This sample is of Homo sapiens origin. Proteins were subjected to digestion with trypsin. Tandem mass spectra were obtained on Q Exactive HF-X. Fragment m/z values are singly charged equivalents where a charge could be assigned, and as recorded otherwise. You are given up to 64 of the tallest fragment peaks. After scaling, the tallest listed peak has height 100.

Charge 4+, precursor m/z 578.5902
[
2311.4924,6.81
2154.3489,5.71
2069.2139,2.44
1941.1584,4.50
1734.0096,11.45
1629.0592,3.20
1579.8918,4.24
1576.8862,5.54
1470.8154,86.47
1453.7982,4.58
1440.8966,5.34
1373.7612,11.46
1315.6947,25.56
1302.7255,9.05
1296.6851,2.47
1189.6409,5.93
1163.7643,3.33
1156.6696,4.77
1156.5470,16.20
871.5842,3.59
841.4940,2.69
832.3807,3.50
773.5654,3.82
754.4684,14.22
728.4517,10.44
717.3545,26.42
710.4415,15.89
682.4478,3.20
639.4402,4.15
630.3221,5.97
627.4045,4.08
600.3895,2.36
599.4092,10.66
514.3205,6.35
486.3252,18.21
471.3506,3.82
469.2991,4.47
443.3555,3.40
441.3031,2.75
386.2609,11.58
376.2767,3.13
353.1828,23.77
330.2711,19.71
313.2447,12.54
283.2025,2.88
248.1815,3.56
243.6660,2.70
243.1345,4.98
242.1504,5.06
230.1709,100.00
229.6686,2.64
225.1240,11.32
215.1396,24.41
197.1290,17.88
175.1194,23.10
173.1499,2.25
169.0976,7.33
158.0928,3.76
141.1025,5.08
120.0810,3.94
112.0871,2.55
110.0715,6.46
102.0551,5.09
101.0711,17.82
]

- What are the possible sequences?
  * ELQK(+229.16)LPALK(+229.16)DSPTQER, probability 0.99

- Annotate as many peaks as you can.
  - cleaved tag, 230.17
- y11+, 1470.82
- y6+, 717.35
- a2+, 215.14
- b3-H2O+, 353.18
- y1+, 175.12
- internal QK(+229.16), 486.33
- imm. Q, 101.07
- b4-H2O+, 710.44
- internal PALK(+229.16)D, 754.47
- y10+, 1373.76
- b2-H2O+, 225.12
- internal LQK(+229.16), 599.41
- b4+, 728.45
- y9+, 1302.73
- internal PA, 169.10
- y5+, 630.32
- y8+, 1189.64
- a1+, 102.06
- internal PA-CO, 141.10
- internal LQ, 242.15
- b2+, 243.13
- y11-NH3+, 1453.80
- y13+, 1941.16
- internal K(+229.16)LPA, 639.44
- internal K(+229.16)L, 471.35
- y1-NH3+, 158.09
- y7+, 832.38
- internal K(+229.16)L-CO, 443.36
- imm. R-NH3, 112.09
- y14+, 2069.21

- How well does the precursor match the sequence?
  From the calculated m/z, 578.5901, an error of +0.2 ppm follows.

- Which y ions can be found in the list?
  y1, y5, y6, y7, y8, y9, y10, y11, y13 and y14.

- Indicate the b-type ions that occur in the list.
  b2 and b4.

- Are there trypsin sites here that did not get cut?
  2: after K4 and K9.